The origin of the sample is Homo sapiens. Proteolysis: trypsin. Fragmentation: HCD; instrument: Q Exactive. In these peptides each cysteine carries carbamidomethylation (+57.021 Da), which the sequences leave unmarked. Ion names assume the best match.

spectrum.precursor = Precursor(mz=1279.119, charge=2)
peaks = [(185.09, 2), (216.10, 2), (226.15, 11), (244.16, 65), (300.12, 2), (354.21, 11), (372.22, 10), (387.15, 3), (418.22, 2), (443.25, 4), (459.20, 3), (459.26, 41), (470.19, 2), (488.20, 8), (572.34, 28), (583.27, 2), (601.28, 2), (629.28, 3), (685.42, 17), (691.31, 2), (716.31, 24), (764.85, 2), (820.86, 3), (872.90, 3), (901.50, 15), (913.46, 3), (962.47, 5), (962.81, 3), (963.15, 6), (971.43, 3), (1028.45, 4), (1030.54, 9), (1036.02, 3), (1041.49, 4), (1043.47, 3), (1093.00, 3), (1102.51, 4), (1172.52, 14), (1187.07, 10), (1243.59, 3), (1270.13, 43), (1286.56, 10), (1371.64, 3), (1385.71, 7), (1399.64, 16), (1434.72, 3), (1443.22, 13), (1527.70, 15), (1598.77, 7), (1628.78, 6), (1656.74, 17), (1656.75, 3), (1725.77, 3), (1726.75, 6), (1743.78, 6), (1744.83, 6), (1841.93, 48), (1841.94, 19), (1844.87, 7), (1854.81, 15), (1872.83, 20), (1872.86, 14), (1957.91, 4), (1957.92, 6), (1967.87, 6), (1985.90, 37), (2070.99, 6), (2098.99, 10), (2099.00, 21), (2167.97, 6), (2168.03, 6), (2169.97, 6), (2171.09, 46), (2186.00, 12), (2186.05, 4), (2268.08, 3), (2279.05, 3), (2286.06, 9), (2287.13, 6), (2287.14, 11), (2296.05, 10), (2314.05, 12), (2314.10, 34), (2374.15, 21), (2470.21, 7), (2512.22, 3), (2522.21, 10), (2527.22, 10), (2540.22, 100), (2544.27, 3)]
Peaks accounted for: y2 = 244.16 | y3 = 372.22 | y4 = 459.26 | y5 = 572.34 | y6 = 685.42 | y8 = 901.50 | y9 = 1030.54 | y12 = 1385.71 | y16 = 1841.94 | y19 = 2171.09 | y21²⁺ = 1187.07 | y22 = 2470.21 | b2 = 185.09 | b4 = 387.15 | b5 = 488.20 | b6 = 601.28 | b7 = 716.31 | b10 = 1043.47 | b11 = 1172.52 | b12 = 1286.56 | b13 = 1399.64 | b14 = 1527.70 | b15 = 1656.74 | b16 = 1743.78 | b17 = 1872.83 | b18 = 1985.90 | b19 = 2098.99 | b20 = 2186.00 | b21 = 2314.10 | y2-H2O = 226.15 | y3-H2O = 354.21 | y20-H2O = 2268.08 | b5-H2O = 470.19 | b6-H2O = 583.27 | b13-H2O²⁺ = 691.31 | b16-H2O = 1725.77 | b16-NH3 = 1726.75 | b17-H2O = 1854.81 | b18-H2O = 1967.87 | b19-NH3²⁺ = 1041.49 | b20-H2O = 2168.03 | b21-H2O = 2296.05 | a13 = 1371.64 | a18 = 1957.91 | a19 = 2070.99 | parent-H2O²⁺ = 1270.13 | int. SQ = 216.10 | int. PSD = 300.12 | int. SEIL = 443.25 | int. PSDTLD = 629.28
Best match: SPSDTLDGRNENLQESEILSQPK, 0.99
Monoisotopic mass: 2556.2304 Da
Matched intensity: 63%
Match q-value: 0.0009
Source protein: Partner and localizer of BRCA2 (PALB2, Q86YC2)
Position in protein: 357-379
Species: Homo sapiens
Order not shown by the fragments: S3-D4, G8-N10, P22-K23